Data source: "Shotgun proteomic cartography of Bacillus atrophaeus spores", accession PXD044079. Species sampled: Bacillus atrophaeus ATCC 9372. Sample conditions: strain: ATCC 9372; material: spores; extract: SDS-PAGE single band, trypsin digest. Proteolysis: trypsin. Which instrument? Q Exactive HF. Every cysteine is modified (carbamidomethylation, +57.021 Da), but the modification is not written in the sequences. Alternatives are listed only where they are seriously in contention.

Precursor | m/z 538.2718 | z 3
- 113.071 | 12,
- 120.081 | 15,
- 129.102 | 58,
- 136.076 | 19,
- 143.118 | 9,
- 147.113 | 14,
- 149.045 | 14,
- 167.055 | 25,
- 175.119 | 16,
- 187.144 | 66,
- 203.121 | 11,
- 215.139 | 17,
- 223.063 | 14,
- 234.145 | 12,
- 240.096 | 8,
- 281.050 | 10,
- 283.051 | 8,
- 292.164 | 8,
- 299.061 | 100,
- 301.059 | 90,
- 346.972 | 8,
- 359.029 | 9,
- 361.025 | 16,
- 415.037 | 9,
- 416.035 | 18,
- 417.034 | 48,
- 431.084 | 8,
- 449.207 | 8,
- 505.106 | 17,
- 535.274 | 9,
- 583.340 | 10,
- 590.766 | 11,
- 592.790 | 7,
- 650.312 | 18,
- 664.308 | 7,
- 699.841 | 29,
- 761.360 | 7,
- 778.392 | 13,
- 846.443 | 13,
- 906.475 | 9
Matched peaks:
187.144  a2
129.102  y1-H2O
699.841  y12 2+
136.076  imm Y
650.312  y11 2+
215.139  b2
147.113  y1
778.392  y7
234.145  y2
535.274  y9 2+
906.475  y8
761.360  y7-NH3
592.790  y10 2+
Proposed peptide: TLVDDYKQISSESK (confidence 99%)
Mods: none | Molecular formula: C69H113N17O27 | Theoretical neutral mass: 1611.7992 Da | Intensity explained: 35% | Source protein: Metalloregulation DNA-binding stress protein (BATR1942_14405, A0ABN3ZFH4) | Taxon: Bacillus atrophaeus | Precursor neutral mass: 1611.794 Da